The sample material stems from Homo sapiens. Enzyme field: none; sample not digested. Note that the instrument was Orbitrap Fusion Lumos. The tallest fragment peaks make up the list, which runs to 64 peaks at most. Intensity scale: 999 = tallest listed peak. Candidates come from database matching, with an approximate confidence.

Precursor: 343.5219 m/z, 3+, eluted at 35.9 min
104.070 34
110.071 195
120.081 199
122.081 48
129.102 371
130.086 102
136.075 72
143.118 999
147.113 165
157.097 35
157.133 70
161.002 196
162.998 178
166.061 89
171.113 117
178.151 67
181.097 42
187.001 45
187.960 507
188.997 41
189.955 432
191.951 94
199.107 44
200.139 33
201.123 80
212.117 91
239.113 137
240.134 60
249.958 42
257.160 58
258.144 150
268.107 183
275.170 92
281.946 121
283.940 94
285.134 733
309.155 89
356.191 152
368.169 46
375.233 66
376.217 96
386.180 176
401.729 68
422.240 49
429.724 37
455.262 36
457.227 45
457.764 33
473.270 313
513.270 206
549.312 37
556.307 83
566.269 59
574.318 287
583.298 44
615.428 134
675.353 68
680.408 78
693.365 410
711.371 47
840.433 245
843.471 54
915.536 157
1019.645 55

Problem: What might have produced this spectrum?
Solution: GLFHTPTQK, probability 0.99

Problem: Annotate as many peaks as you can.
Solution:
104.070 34 ?
110.071 195 imm H
120.081 199 imm F
122.081 48 ?
129.102 371 y1-H2O
130.086 102 y1-NH3
136.075 72 ?
143.118 999 a2
147.113 165 y1
157.097 35 ?
157.133 70 ?
161.002 196 ?
162.998 178 ?
166.061 89 ?
171.113 117 b2
178.151 67 ?
181.097 42 internal-TP-H2O
187.001 45 ?
187.960 507 ?
188.997 41 ?
189.955 432 ?
191.951 94 ?
199.107 44 internal-TP
200.139 33 ?
201.123 80 ?
212.117 91 ?
239.113 137 internal-HT
240.134 60 ?
249.958 42 ?
257.160 58 y2-H2O
258.144 150 y2-NH3
268.107 183 ?
275.170 92 y2
281.946 121 ?
283.940 94 ?
285.134 733 internal-FH
309.155 89 ?
356.191 152 y6 2+
368.169 46 internal-FHT-H2O
375.233 66 ?
376.217 96 y3
386.180 176 internal-FHT
401.729 68 ?
422.240 49 ?
429.724 37 y7 2+
455.262 36 y4-H2O
457.227 45 ?
457.764 33 ?
473.270 313 y4
513.270 206 ?
549.312 37 ?
556.307 83 y5-H2O
566.269 59 ?
574.318 287 y5
583.298 44 ?
615.428 134 ?
675.353 68 ?
680.408 78 ?
693.365 410 y6-H2O
711.371 47 y6
840.433 245 y7-H2O
843.471 54 ?
915.536 157 ?
1019.645 55 ?

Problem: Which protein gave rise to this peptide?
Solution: E3 ubiquitin-protein ligase pellino homolog 2 (PELI2, Q9HAT8), residues 260 to 268.

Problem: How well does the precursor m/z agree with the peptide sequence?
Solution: Theoretical m/z 343.5223; mass error -1.2 ppm.

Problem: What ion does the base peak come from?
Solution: At m/z 143.118 the ion is a2, which denotes the first 2 residues (GL), charge 1+, minus CO.